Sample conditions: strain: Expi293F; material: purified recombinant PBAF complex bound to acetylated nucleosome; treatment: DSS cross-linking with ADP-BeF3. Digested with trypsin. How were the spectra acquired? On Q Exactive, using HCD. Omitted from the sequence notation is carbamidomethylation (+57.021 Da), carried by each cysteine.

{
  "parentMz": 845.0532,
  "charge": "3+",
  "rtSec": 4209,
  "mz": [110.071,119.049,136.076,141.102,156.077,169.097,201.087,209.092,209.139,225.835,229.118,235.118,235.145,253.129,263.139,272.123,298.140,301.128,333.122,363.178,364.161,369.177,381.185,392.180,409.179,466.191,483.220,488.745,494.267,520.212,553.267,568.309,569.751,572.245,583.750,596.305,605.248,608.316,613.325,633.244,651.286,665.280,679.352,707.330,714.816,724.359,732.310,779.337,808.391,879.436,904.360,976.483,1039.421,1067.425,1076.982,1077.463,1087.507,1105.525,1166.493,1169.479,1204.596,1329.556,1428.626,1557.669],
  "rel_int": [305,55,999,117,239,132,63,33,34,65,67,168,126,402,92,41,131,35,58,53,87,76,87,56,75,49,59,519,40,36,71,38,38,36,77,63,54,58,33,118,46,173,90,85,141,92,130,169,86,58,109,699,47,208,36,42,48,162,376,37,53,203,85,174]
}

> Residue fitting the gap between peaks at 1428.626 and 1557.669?
The gap equals 129.043 and corresponds to glutamate (E), which has a residue mass of 129.043.

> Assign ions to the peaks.
m/z 156.077: y1 +H
m/z 253.129: y2 +P
m/z 381.185: y3 +Q
m/z 494.267: y4 +L
m/z 608.316: y5 +N
m/z 679.352: y6 +A
m/z 808.391: y7 +E
m/z 879.436: y8 +A
m/z 976.483: y9 +P
m/z 488.745: y9(2+)
m/z 1105.525: y10 +E
m/z 553.267: y10(2+)
m/z 1204.596: y11 +V
m/z 333.122: b3 +NSM
m/z 633.244: b5 +YH
m/z 732.310: b6 +V
m/z 904.360: b8 +GD
m/z 1067.425: b9 +Y
m/z 1166.493: b10 +V
m/z 583.750: b10(2+)
m/z 1329.556: b11 +Y
m/z 665.280: b11(2+)
m/z 1428.626: b12 +V
m/z 714.816: b12(2+)
m/z 1557.669: b13 +E
m/z 779.337: b13(2+)
m/z 1076.982: b19(2+)
m/z 235.118: y2-18
m/z 363.178: y3-18
m/z 364.161: y3-17
m/z 1087.507: y10-18
m/z 605.248: a5
m/z 141.102: internal-PA-28
m/z 169.097: internal-PA
m/z 201.087: internal-AE
m/z 229.118: internal-VE
m/z 235.145: internal-YV-28
m/z 263.139: internal-YV
m/z 272.123: internal-VGD
m/z 298.140: internal-EPA
m/z 301.128: internal-YH
m/z 369.177: internal-PAEA
m/z 392.180: internal-YVE
m/z 483.220: internal-PAEAN
m/z 596.305: internal-PAEANL
m/z 110.071: imm(H)
m/z 136.076: imm(Y)

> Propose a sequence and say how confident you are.
NSMYHVGDYVYVEPAEANLQPH
Conf.: confident

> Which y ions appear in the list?
y1, y2, y3, y4, y5, y6, y7, y8, y9, y10 and y11.

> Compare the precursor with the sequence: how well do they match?
-0.1 ppm, based on a calculated m/z of 845.0533.

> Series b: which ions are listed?
b3, b5, b6, b8, b9, b10, b11, b12, b13 and b19.

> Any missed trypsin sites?
Count: 0.